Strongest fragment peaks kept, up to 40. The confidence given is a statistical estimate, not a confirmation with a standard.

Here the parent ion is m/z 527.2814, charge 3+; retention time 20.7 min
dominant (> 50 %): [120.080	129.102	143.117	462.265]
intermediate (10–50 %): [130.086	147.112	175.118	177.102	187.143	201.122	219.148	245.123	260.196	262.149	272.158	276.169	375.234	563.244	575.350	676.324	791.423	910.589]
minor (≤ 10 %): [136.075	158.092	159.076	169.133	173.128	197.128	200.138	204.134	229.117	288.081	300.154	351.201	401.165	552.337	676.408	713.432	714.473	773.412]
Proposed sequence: FKGDDILDTISLSR
Assignment confidence: 0.99
Could also be: none close
Modifications: none
Formula: C69H114N18O24
Theoretical neutral mass: 1578.8253 Da
Precursor mass error: -1.9 ppm
Bond coverage: 9 of 13
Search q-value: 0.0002
Annotated peaks:
mz,ion
175.118,y1
262.149,y2
375.234,y3
462.265,y4
575.350,y5
791.423,y7
276.169,b2
563.244,b5
676.324,b6
158.092,y1-17
245.123,y2-17
773.412,y7-18
173.128,IS-28 internal
201.122,IS internal
229.117,DI internal
288.081,GDD internal
401.165,GDDI internal
120.080,imm. F

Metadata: Proteins were digested with trypsin. These are HCD spectra acquired on Q Exactive HF.